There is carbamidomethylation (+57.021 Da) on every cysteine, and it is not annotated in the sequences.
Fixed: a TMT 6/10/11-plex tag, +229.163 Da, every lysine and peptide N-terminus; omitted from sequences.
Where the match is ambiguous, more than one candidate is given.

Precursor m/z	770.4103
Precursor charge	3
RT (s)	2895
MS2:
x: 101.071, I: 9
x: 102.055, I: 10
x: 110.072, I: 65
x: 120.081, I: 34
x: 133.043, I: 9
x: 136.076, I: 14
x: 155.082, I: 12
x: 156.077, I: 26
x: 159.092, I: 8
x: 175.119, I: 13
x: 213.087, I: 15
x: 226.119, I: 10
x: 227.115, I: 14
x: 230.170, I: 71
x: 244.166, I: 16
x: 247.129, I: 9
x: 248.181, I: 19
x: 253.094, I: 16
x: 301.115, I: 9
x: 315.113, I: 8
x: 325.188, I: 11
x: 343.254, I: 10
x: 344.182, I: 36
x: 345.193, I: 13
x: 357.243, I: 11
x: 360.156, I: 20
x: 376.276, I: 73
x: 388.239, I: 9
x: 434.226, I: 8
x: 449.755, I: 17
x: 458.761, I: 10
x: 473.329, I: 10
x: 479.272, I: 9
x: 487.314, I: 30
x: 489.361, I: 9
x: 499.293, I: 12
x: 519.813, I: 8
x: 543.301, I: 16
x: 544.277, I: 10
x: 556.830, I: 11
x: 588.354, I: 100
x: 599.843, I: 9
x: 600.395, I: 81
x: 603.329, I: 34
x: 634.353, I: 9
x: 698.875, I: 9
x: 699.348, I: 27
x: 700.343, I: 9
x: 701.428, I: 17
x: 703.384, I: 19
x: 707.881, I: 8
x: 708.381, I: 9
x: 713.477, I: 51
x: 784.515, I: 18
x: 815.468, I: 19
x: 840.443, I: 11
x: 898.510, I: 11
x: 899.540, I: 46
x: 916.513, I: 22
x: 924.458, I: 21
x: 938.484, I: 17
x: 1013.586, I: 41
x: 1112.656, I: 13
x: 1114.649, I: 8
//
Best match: GTVLLADNVICPGAPDFLAH
Estimated confidence: 0.99
Modifications: only the fixed ones
Theoretical neutral mass: 2308.2088 Da
Mass error: +0.1 ppm
Protein match: Catechol O-methyltransferase (COMT, P21964)
Position in protein: 213-232
Organism: Homo sapiens
Observed mass: 2308.209 Da
Assignments:
600.395 b4
230.170 tag ion
110.072 immonium H
713.477 b5
899.540 b7
1013.586 b8
120.081 immonium F
487.314 b3
699.348 y6
156.077 y1
924.458 y9
360.156 int(PDF)
784.515 b6
227.115 y2
1112.656 b9
544.277 int(PDFLA)
226.119 int(PGA)
133.043 immonium C(cam)
301.115 int(ADN)
388.239 b2
315.113 int(CPG)

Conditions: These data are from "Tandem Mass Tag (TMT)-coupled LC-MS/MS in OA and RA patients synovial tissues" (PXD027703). Origin (species): Homo sapiens. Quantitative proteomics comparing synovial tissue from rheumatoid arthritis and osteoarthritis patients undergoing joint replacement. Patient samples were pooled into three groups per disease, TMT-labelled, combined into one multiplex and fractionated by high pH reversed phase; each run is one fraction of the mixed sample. Conditions of this sample: run type: fraction series; material: synovial tissue; mixed groups: rheumatoid arthritis pools and osteoarthritis pools; extract: high pH reversed-phase peptide fraction. enzyme=trypsin. MS instrument: Q Exactive | fragmentation: HCD.